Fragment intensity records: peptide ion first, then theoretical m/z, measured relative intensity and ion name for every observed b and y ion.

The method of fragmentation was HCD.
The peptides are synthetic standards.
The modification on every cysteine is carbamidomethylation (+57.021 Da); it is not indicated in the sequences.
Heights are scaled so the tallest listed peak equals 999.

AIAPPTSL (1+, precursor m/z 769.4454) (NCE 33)
185.128=30 [b2]
219.134=10 [y2]
256.166=20 [b3]
417.234=130 [y4]
514.287=999 [y5]
585.324=50 [y6]

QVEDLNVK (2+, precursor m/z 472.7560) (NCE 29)
147.113=296 [y1]
228.134=154 [b2]
246.181=285 [y2]
359.193=22 [y6++]
360.224=285 [y3]
472.204=66 [b4]
473.308=428 [y4]
588.335=593 [y5]
717.378=999 [y6]
816.446=110 [y7]

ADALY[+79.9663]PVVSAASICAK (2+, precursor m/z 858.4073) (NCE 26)
147.113=10 [y1]
258.108=170 [b3]
371.193=130 [b4]
378.181=50 [y3]
491.265=10 [y4]
551.800=60 [y11++]
578.297=50 [y5]
614.222=320 [b5]
649.334=40 [y6]
673.315=80 [y12++]
720.371=50 [y7]
729.857=70 [y13++]
765.375=40 [y14++]
807.403=190 [y8]
810.343=10 [b7]
906.471=100 [y9]
909.412=30 [b8]
1005.540=10 [y10]
1102.593=999 [y11]
1345.622=160 [y12]

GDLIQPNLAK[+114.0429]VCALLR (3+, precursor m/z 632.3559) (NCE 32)
173.056=40 [b2]
175.119=90 [y1]
286.140=539 [b3]
288.203=60 [y2]
316.681=20 [y5++]
399.224=110 [b4]
401.287=70 [y3]
472.324=130 [y4]
487.284=80 [y7++]
522.803=60 [y8++]
527.282=40 [b5]
579.345=60 [y9++]
632.355=539 [y5]
636.366=50 [y10++]
684.893=999 [y11++]
731.423=509 [y6]
748.922=30 [y12++]
805.464=20 [y13++]
851.462=10 [b8]
973.561=270 [y7]
1044.598=280 [y8]
1157.682=100 [y9]
1271.725=70 [y10]
1368.778=110 [y11]

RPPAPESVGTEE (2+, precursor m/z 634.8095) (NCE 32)
148.060=526 [y1]
277.103=230 [y2]
417.727=135 [b8++]
422.251=594 [b4]
446.238=324 [b9++]
496.762=378 [b10++]
534.241=149 [y5]
648.346=351 [b6]
735.378=621 [b7]
834.447=999 [b8]
891.468=823 [b9]
992.516=878 [b10]
1121.559=405 [b11]

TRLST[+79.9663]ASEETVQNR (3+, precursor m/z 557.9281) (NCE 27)
175.119=80 [y1]
258.156=50 [b2]
258.648=90 [y4++]
289.162=220 [y2]
309.172=100 [y5++]
371.240=20 [b3]
373.693=20 [y6++]
399.181=30 [b7++]
417.220=999 [y3]
481.731=30 [y8++]
516.289=669 [y4]
528.224=60 [b9++]
578.748=90 [b10++]
617.337=939 [y5]
639.286=70 [b5]
692.311=80 [b12++]
710.323=390 [b6]
746.379=549 [y6]
797.355=100 [b7]
875.422=150 [y7]
926.398=250 [b8]
962.454=120 [y8]
1055.441=160 [b9]
1156.488=30 [b10]

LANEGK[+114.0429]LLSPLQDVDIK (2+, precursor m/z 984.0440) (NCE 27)
147.113=90 [y1]
260.197=170 [y2]
299.171=70 [b3]
375.224=110 [y3]
428.214=110 [b4]
474.292=90 [y4]
589.319=120 [y5]
717.378=70 [y6]
727.373=320 [b6]
770.441=110 [y13++]
834.962=70 [y14++]
840.457=340 [b7]
854.449=70 [b15++]
891.983=170 [y15++]
927.515=919 [y8]
953.541=360 [b8]
1014.547=999 [y9]
1040.573=330 [b9]
1127.631=529 [y10]
1240.715=460 [y11]
1250.710=70 [b11]
1378.769=60 [b12]
1482.853=60 [y12]
1539.874=120 [y13]
1707.891=60 [b15]

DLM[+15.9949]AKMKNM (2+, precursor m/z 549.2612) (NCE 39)
150.058=769 [y1]
229.118=999 [b2]
264.101=380 [y2]
376.154=599 [b3]
392.196=380 [y3]
435.206=190 [y7++]
447.191=160 [b4]
523.237=240 [y4]
651.332=320 [y5]
706.326=130 [b6]
722.369=390 [y6]
869.404=190 [y7]